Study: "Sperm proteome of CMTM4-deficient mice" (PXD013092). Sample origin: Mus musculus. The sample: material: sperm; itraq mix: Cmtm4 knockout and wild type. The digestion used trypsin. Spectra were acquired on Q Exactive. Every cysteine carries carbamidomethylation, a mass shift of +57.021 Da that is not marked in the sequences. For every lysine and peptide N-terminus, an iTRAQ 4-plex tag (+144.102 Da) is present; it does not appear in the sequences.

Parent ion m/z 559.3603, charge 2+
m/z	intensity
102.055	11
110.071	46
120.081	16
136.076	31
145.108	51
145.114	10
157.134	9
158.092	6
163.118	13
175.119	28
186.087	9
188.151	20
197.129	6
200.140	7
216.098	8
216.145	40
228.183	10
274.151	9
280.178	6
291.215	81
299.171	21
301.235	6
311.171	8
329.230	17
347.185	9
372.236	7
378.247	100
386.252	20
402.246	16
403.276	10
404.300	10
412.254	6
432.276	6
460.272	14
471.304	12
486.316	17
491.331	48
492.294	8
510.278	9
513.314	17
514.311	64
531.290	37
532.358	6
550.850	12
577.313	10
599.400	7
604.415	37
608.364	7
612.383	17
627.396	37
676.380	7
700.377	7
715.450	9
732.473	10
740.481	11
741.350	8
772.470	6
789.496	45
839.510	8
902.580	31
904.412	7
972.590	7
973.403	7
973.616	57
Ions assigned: 291.215 = y1, 378.247 = y2, 491.331 = y3, 604.415 = y4, 732.473 = y5, 789.496 = y6, 902.580 = y7, 216.145 = b1, 329.230 = b2, 386.252 = b3, 514.311 = b4, 627.396 = b5, 740.481 = b6, 715.450 = y5-NH3, 772.470 = y6-NH3, 188.151 = a1, 301.235 = a2, 486.316 = a4, 599.400 = a5, 550.850 = precursor-NH3++, 158.092 = int GQ-CO, 186.087 = int GQ, 299.171 = int LGQ, 412.254 = int LGQL, 145.108 = cleaved tag
Best match: ALGQLISK 99%
Mods: only the fixed ones | Calculated monoisotopic mass: 1116.7110 Da | Intensity explained: 58% | Bond coverage: 7 of 7 | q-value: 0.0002 | Residues whose order the peaks leave open: none